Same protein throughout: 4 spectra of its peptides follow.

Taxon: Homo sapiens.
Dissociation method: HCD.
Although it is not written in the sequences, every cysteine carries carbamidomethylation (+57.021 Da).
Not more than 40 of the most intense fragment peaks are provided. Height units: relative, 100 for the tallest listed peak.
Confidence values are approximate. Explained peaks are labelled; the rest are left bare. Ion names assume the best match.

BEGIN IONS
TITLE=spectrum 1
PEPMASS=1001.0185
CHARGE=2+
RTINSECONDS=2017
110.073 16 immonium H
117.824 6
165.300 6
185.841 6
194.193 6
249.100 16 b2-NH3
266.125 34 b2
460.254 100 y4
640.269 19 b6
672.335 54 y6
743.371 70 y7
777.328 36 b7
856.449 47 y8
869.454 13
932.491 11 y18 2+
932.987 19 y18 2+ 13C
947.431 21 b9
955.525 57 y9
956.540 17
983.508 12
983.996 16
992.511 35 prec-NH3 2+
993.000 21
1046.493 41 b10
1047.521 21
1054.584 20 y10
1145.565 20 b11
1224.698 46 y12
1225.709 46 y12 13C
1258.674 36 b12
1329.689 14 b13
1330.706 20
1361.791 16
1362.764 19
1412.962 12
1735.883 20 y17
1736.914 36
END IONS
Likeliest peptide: HQSASEHGLVVIAPDTSPR
Confidence in the match: very strong
Lower-ranked matches: nothing close

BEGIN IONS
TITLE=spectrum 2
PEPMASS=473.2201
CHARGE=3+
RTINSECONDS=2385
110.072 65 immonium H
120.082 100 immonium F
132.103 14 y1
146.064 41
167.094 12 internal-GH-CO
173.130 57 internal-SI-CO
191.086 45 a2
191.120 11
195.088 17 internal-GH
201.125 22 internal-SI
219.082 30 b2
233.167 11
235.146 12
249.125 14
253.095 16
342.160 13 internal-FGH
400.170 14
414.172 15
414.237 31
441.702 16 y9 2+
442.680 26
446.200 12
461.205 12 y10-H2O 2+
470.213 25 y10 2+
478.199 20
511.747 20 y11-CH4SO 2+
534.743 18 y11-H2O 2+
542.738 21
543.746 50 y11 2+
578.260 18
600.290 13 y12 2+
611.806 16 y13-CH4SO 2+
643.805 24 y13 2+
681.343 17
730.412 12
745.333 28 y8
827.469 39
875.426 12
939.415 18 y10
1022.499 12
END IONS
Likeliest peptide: MSIFGHSM(ox)GGHGAL
Confidence in the match: very strong
Lower-ranked matches: nothing close

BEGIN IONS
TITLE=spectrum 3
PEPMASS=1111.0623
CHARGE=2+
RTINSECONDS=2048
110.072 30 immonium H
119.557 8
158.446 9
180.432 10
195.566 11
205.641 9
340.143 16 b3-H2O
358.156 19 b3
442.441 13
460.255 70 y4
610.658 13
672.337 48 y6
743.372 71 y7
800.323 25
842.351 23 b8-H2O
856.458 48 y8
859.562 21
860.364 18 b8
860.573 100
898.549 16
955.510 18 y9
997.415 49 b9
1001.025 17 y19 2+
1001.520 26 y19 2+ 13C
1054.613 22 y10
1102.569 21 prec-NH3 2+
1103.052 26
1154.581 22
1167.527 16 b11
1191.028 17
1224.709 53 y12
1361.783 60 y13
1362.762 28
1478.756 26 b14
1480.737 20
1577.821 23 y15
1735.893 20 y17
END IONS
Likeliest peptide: GYHQSASEHGLVVIAPDTSPR
Confidence in the match: very strong
Lower-ranked matches: nothing close

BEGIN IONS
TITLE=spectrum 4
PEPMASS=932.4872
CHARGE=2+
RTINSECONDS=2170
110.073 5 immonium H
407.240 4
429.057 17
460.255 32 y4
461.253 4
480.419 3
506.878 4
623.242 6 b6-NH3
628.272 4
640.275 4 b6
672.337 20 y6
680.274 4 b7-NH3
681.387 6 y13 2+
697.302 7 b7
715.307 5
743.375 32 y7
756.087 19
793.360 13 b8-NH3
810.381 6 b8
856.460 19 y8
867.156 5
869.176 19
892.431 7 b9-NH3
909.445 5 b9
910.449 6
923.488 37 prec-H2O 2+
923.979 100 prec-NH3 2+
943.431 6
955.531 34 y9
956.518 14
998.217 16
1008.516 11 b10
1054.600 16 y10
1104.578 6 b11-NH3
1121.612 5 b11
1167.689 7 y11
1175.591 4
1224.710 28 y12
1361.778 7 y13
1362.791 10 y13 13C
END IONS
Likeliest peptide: QSASEHGLVVIAPDTSPR
Confidence in the match: very strong
Lower-ranked matches: nothing close

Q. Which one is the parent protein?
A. S-formylglutathione hydrolase (ESD, P10768).

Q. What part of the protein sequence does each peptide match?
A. GYHQSASEHGLVVIAPDTSPR (66-86), HQSASEHGLVVIAPDTSPR (68-86), QSASEHGLVVIAPDTSPR (69-86), MSIFGHSMGGHGAL (143-156).

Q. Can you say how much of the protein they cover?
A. 12% of the protein: 35 of 282 residues.